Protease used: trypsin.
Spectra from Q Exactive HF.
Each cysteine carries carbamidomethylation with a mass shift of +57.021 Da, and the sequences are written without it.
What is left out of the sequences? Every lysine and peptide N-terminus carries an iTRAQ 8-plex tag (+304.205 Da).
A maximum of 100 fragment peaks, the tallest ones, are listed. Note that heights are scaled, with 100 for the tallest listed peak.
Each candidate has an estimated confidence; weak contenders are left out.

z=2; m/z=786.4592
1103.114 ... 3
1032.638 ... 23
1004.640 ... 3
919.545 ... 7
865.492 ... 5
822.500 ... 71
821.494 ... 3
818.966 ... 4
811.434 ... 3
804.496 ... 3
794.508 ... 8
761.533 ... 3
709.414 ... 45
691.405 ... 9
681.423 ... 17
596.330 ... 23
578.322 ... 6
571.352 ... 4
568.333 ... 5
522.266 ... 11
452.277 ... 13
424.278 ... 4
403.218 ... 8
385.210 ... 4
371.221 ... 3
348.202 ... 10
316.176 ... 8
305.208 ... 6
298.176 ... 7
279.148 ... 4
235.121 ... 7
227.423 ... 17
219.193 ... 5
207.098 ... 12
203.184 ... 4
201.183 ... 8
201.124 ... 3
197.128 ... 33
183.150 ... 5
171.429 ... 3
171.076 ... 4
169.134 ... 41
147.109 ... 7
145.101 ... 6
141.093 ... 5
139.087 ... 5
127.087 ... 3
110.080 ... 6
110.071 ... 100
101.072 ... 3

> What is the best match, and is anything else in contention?
* FGSLLPIHPVTS: firm, 99%

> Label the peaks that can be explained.
110.071 imm(H), 169.134 int(PV-CO), 197.128 int(PV), 201.124 int(SL), 207.098 y2, 298.176 int(PVT), 348.202 int(PIH), 385.210 y4-H2O, 403.218 y4, 452.277 b1, 522.266 y5-H2O, 568.333 a3, 578.322 b3-H2O, 596.330 b3, 681.423 a4, 691.405 b4-H2O, 709.414 b4, 794.508 a5, 804.496 b5-H2O, 822.500 b5, 919.545 b6, 1004.640 a7, 1032.638 b7

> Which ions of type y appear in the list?
y2 and y4.

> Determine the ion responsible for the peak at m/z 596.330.
m/z 596.330: b3, the first 3 residues (FGS), charge 1+.

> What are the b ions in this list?
b1, b3, b4, b5, b6 and b7.